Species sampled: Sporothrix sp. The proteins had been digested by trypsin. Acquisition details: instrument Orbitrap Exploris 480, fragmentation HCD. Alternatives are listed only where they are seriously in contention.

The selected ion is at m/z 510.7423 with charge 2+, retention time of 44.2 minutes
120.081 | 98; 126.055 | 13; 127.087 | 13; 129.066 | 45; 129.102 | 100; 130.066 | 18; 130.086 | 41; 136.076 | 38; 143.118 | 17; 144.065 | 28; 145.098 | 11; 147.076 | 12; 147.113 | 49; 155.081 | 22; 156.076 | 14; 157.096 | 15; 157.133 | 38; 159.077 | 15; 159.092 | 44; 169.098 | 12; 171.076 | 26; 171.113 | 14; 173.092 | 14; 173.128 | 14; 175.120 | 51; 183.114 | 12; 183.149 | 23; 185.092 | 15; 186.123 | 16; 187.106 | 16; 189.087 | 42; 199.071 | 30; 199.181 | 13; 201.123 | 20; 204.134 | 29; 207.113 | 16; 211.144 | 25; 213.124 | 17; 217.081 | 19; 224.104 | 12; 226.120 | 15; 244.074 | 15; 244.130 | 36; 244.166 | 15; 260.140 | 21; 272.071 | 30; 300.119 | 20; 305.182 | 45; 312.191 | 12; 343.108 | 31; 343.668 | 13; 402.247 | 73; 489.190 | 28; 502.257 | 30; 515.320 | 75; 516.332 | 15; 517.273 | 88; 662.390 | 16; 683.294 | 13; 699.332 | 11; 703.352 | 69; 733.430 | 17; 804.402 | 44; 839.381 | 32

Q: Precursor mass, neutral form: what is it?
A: Neutral mass: 1019.470 Da; formula: (m/z − 1.00728) × 2.

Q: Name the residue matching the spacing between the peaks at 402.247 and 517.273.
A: Spacing 115.026 -> aspartate (D), residue mass 115.027.

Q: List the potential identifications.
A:
#1 DTTWDGGLR | 0.99

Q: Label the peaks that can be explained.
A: y5 at 517.273, y4 at 402.247, y6 at 703.352, y1 at 175.120, Imm-W at 159.092, y7 at 804.402, a2 at 189.087, b2-H2O at 199.071, b3-H2O at 300.119, b2 at 217.081, y6-NH3^2 at 343.668